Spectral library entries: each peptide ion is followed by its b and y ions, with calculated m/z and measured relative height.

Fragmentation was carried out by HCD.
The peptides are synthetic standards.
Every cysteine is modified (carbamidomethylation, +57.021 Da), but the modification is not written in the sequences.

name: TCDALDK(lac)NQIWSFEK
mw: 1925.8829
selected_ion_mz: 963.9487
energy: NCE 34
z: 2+
ions:
  147.113: 31  # y1+
  276.155: 25  # y2+
  423.224: 31  # y3+
  510.256: 92  # y4+
  696.335: 100  # y5+
  809.419: 28  # y6+
  937.478: 12  # y7+
  1051.521: 43  # y8+
  1251.637: 27  # y9+
  1366.664: 49  # y10+
  1479.748: 24  # y11+

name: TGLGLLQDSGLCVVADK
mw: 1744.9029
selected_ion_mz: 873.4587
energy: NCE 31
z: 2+
ions:
  147.113: 48  # y1+
  262.140: 20  # y2+
  272.160: 32  # b3+
  329.182: 100  # b4+
  333.177: 67  # y3+
  432.245: 34  # y4+
  442.266: 52  # b5+
  474.745: 3  # y9++
  531.314: 16  # y5+
  532.258: 3  # y10++
  555.350: 19  # b6+
  596.287: 39  # y11++
  683.409: 28  # b7+
  691.344: 23  # y6+
  794.424: 7  # y15++
  804.428: 3  # y7+
  948.482: 39  # y9+
  1063.509: 44  # y10+
  1191.567: 25  # y11+
  1304.651: 39  # y12+
  1474.757: 3  # y14+
  1587.841: 7  # y15+

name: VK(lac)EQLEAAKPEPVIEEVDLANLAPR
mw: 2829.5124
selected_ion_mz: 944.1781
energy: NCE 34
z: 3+
ions:
  175.119: 33  # y1+
  272.172: 48  # y2+
  300.192: 100  # b2+
  343.209: 36  # y3+
  429.234: 43  # b3+
  456.293: 13  # y4+
  557.293: 19  # b4+
  570.336: 39  # y5+
  641.373: 58  # y6+
  648.346: 3  # b11++
  670.377: 14  # b5+
  746.406: 4  # b13++
  754.457: 77  # y7+
  768.425: 6  # y14++
  799.420: 12  # b6+
  867.470: 7  # b15++
  869.484: 90  # y8+
  881.473: 4  # y16++
  941.494: 18  # b8+
  945.520: 19  # y17++
  968.552: 56  # y9+
  981.525: 4  # b17++
  1016.557: 12  # y19++
  1081.079: 4  # y20++
  1097.595: 57  # y10+
  1137.621: 5  # y21++
  1201.650: 4  # y22++
  1226.638: 93  # y11+
  1266.171: 13  # y23++
  1295.684: 11  # b11+
  1339.722: 51  # y12+
  1438.790: 17  # y13+
  1491.805: 8  # b13+
  1535.843: 40  # y14+
  1664.885: 6  # y15+
  1761.938: 80  # y16+

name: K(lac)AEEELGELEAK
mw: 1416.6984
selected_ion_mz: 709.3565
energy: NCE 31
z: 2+
ions:
  147.113: 27  # y1+
  218.150: 39  # y2+
  272.160: 97  # b2+
  347.193: 17  # y3+
  401.203: 62  # b3+
  415.201: 3  # b7++
  460.277: 34  # y4+
  479.722: 1  # b8++
  509.259: 1  # y9++
  530.246: 13  # b4+
  536.264: 1  # b9++
  589.319: 9  # y5+
  609.298: 1  # y11++
  636.304: 4  # b11++
  646.341: 62  # y6+
  659.288: 8  # b5+
  759.425: 42  # y7+
  772.372: 5  # b6+
  829.394: 2  # b7+
  888.467: 35  # y8+
  958.436: 3  # b8+
  1017.510: 33  # y9+
  1146.552: 100  # y10+
  1200.563: 2  # b10+
  1217.590: 50  # y11+

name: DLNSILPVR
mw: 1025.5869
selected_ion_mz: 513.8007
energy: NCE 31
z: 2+
ions:
  175.119: 76  # y1+
  229.118: 47  # b2+
  274.187: 9  # y2+
  299.208: 1  # y5++
  342.724: 1  # y6++
  343.161: 16  # b3+
  371.240: 63  # y3+
  430.193: 12  # b4+
  456.287: 1  # y8++
  484.324: 100  # y4+
  543.277: 2  # b5+
  597.408: 45  # y5+
  684.440: 48  # y6+
  798.483: 65  # y7+

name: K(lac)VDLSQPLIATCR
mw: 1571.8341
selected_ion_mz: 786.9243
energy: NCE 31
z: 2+
ions:
  175.119: 46  # y1+
  300.192: 60  # b2+
  415.219: 100  # b3+
  477.269: 4  # b8++
  615.335: 17  # b5+
  637.332: 2  # y11++
  686.866: 6  # y12++
  699.869: 7  # b12++
  733.403: 1  # y6+
  743.393: 14  # b6+
  958.514: 2  # y8+
  1066.614: 3  # b9+
  1273.657: 2  # y11+